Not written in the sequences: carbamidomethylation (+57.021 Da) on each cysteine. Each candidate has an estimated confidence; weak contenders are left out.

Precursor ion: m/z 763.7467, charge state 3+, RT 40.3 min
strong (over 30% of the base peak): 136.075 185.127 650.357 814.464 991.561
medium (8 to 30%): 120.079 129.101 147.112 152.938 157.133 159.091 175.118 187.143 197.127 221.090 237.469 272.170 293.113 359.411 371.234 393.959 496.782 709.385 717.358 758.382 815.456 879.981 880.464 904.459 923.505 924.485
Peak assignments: a(2) = 157.133; y(1) = 175.118; b(2) = 185.127; y(2) = 272.170; y(3) = 371.234; y(15)++ = 814.464; y(16)++ = 879.981; y(17)++ = 923.505; y(9) = 991.561
Best match: LAVCSMPIGQQLPSHSVIVPR
Certainty: 0.90
Competing matches: none
PTMs: only the fixed ones; Chemical formula: C100H169N29O28S2; Calculated monoisotopic mass: 2288.2133 Da; Explained intensity: 39%; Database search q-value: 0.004; Neutral mass: 2288.218 Da; Order not fixed by the main ion series: L1-A2, V3-C4, P7-L12, P13-I18

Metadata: Enzymatic digestion was performed using trypsin. MS2 spectra: HCD, acquired on Orbitrap Exploris 480.